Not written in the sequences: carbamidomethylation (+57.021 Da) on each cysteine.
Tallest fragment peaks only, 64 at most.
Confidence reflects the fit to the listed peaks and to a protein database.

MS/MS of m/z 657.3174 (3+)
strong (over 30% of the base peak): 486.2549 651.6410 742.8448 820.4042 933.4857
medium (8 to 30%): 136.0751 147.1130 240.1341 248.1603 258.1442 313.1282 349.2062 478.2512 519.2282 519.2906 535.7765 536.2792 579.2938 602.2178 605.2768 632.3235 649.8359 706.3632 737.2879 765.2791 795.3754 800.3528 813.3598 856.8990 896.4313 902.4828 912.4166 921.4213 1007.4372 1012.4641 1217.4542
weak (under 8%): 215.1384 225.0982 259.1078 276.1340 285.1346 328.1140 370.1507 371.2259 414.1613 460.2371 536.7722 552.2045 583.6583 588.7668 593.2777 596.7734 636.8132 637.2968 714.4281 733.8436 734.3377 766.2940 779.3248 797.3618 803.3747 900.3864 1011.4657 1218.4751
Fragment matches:
147.1130	y1 +K
248.1603	y2 +T
349.2062	y3 +T
478.2512	y4 +E
593.2777	y5 +D
706.3632	y6 +L
820.4042	y7 +N
933.4857	y8 +L
535.7765	y9^2+ +H
579.2938	y10^2+ +S
636.8132	y11^2+ +D
742.8448	y13^2+ +PD
800.3528	y14^2+ +D
856.8990	y15^2+ +L
921.4213	y16^2+ +E
258.1442	b2 +KE
371.2259	b3 +L
486.2549	b4 +D
813.3598	b7 +PDD
900.3864	b8 +S
519.2282	b9^2+ +H
912.4166	b16^2+
460.2371	y4-H2O
803.3747	y7-NH3
733.8436	y13-H2O^2+
734.3377	y13-NH3^2+
240.1341	b2-H2O
651.6410	prec-NH3^3+
225.0982	int. SH
328.1140	int. DPD
552.2045	int. PDDSH
Call: KELDPDDSHLNLDETTK
Probability: 99%
Not ruled out: none found
Calculated monoisotopic mass: 1968.9276 Da; Precursor mass error: +1.4 ppm; Bond coverage: 15 of 16; Taxon: Homo sapiens; Order taken from the database: P5-D6

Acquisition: Source species: Homo sapiens. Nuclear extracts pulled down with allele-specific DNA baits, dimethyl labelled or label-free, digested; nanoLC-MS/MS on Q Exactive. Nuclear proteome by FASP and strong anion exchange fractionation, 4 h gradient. Recorded for this sample: strain: LoVo. Proteins were digested with trypsin. Note that fragmentation was by HCD.